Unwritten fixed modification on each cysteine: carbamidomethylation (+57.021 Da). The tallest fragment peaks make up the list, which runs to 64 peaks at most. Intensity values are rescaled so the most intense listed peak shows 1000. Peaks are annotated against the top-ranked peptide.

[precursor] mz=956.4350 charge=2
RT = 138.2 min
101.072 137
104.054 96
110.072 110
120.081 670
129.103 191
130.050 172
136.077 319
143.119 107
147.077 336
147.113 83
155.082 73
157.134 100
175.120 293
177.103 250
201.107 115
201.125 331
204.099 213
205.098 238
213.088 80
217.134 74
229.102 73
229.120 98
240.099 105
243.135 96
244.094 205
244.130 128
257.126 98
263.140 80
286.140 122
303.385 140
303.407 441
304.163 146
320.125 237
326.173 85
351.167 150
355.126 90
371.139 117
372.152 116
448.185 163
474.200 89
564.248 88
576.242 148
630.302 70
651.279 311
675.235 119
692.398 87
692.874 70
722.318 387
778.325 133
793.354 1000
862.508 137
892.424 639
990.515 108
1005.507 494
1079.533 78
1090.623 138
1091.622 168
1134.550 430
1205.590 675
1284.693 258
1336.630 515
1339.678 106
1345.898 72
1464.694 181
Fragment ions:
y1 +R: 175.120
y2 +E: 304.163
y4 +ME: 564.248
y5 +S: 651.279
y6 +A: 722.318
y7 +A: 793.354
y8 +V: 892.424
y9 +L: 1005.507
y10 +E: 1134.550
y11 +A: 1205.590
y12 +M: 1336.630
y13 +Q: 1464.694
b2 +GF: 205.098
b3 +D: 320.125
b4 +Q: 448.185
b5 +Q: 576.242
b7 +MA: 778.325
a2: 177.103
internal-EL: 243.135
internal-DQ: 244.094
internal-QQ: 257.126
internal-DQQ: 372.152
imm Q: 101.072
imm M: 104.054
imm F: 120.081
Best match: GFDQQMAELVAASMEER
Est. probability: 99%
Also possible: nothing close
Mods: none; Formula: C79H126N22O29S2; Error: +2.7 ppm; Share of listed intensity explained: 59%; Organism: Drosophila melanogaster; Precursor neutral mass: 1910.855 Da; Order not shown by the fragments: G1-F2, M14-E15

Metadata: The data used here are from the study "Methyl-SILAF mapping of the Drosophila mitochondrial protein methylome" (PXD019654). Source organism: Drosophila melanogaster. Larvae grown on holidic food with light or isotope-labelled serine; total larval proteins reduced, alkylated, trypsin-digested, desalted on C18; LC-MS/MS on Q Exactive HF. Digestion: trypsin. The spectra were recorded with HCD fragmentation.